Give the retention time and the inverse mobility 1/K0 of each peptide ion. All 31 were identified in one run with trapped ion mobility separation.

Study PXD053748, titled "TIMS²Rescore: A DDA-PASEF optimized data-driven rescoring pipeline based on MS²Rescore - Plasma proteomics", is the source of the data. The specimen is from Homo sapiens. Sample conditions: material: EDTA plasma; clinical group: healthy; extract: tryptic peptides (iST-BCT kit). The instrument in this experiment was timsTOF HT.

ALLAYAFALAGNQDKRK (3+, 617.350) RT 28.2 min; 1/K0 = 0.895
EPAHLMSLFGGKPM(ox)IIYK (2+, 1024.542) RT 27.8 min; 1/K0 = 1.239
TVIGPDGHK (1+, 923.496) RT 9.9 min; 1/K0 = 1.224
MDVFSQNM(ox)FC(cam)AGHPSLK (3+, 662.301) RT 24.4 min; 1/K0 = 0.911
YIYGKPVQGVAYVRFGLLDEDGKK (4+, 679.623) RT 26.8 min; 1/K0 = 0.925
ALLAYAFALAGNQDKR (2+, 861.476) RT 30.4 min; 1/K0 = 1.180
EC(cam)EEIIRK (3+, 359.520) RT 11.6 min; 1/K0 = 0.666
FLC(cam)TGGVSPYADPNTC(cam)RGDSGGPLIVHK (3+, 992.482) RT 23.7 min; 1/K0 = 1.044
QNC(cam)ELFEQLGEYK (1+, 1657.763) RT 27.2 min; 1/K0 = 1.072
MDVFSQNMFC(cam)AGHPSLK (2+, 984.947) RT 27.7 min; 1/K0 = 1.195
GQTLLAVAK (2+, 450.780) RT 20.2 min; 1/K0 = 0.791
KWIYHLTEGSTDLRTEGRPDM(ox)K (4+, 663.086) RT 18.9 min; 1/K0 = 0.883
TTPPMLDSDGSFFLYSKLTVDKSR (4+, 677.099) RT 30.8 min; 1/K0 = 0.940
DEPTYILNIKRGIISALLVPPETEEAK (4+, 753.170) RT 32.3 min; 1/K0 = 0.913
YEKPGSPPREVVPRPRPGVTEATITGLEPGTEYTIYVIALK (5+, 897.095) RT 30.4 min; 1/K0 = 1.011
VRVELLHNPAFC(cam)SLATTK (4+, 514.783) RT 25.6 min; 1/K0 = 0.805
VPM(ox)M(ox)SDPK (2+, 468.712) RT 8.1 min; 1/K0 = 0.809
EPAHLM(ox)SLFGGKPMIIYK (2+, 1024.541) RT 27.2 min; 1/K0 = 1.231
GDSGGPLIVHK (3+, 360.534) RT 14.6 min; 1/K0 = 0.711
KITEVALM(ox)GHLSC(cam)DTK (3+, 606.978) RT 17.8 min; 1/K0 = 0.889
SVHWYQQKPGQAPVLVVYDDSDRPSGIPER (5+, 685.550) RT 24.9 min; 1/K0 = 0.963
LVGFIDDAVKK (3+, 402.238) RT 22.9 min; 1/K0 = 0.715
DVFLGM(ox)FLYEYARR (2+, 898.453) RT 32.0 min; 1/K0 = 1.177
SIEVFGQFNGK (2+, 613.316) RT 25.7 min; 1/K0 = 0.911
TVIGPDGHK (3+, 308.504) RT 9.8 min; 1/K0 = 0.659
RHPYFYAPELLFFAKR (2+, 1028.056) RT 29.9 min; 1/K0 = 1.188
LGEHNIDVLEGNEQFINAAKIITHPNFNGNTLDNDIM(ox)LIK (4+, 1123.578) RT 31.8 min; 1/K0 = 1.101
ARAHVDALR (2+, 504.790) RT 9.0 min; 1/K0 = 0.836
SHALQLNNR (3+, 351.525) RT 11.4 min; 1/K0 = 0.706
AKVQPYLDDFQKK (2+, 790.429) RT 18.0 min; 1/K0 = 1.033
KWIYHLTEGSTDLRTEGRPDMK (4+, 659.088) RT 20.0 min; 1/K0 = 0.897